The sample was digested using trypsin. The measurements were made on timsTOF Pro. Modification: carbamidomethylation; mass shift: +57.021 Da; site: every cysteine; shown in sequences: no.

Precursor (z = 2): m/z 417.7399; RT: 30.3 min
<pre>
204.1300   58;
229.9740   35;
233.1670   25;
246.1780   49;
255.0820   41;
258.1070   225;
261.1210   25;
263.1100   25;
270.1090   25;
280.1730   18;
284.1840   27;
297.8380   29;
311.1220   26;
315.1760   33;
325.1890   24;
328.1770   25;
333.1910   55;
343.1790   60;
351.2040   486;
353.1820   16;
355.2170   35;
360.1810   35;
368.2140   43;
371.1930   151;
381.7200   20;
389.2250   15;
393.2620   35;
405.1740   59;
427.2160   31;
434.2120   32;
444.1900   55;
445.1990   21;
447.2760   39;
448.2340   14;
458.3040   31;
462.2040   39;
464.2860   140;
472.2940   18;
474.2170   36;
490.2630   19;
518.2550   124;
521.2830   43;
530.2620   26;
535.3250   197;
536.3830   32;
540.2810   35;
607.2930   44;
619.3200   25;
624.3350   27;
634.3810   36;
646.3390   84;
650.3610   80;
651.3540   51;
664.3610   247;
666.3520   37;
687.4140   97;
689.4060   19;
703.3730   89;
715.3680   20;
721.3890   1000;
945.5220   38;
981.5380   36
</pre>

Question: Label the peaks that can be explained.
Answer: 258.1070 internal GEA | 333.1910 y3-H2O | 351.2040 y3 | 353.1820 b4-H2O | 371.1930 b4 | 464.2860 y4 | 535.3250 y5 | 664.3610 y6 | 703.3730 y7-H2O | 721.3890 y7

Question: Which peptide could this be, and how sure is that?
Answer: IGEAIFGK
Confidence: 0.99
Could also be: n/a

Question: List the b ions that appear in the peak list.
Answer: b4.

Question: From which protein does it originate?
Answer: Aminopeptidase N (BKM63_08735, A0A1J7CTG6), residues 343 to 350 (other genes whose proteins hold it: 1).

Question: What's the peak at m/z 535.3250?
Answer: m/z 535.3250 corresponds to y5, i.e. the last 5 residues (AIFGK), charge 1+.

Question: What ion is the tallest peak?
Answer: That peak, m/z 721.3890, is y7: the last 7 residues (GEAIFGK), charge 1+.